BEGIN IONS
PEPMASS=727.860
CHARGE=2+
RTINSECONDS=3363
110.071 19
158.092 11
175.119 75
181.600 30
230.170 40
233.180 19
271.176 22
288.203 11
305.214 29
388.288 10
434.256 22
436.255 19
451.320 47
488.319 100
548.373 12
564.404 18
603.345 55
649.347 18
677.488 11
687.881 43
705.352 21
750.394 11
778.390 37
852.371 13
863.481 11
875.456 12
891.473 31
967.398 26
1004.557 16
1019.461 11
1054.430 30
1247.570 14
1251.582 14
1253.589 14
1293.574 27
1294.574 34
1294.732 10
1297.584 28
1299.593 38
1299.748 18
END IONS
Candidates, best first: {"[TMTpro]-MGES[Formyl]DDSILR": 0.85}
Chemical formula: C53[13C]7H100N14[15N]2O23S
Explained intensity: 39%
Bonds covered: 6 of 9
Precursor neutral mass: 1453.705 Da
Stretches of unproven order: G2-D5
Explained peaks:
158.092  y1-NH3
175.119  y1
271.176  y2-NH3
288.203  y2
305.214  intact tag
436.255  b1
488.319  y4
603.345  y5
852.371  b5
967.398  b6
1019.461  y9
1054.430  b7

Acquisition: Source species: Mus musculus. The sample: material: liver; mixed channels: liver from 8 mouse strains (129S1/SvImJ, A/J, C57BL/6J, CAST/EiJ, NOD/ShiLtJ, NZO/HlLtJ, PWK/PhJ, WSB/EiJ). Proteins were proteolysed with trypsin. The instrument was Orbitrap Eclipse, and the fragmentation method was HCD.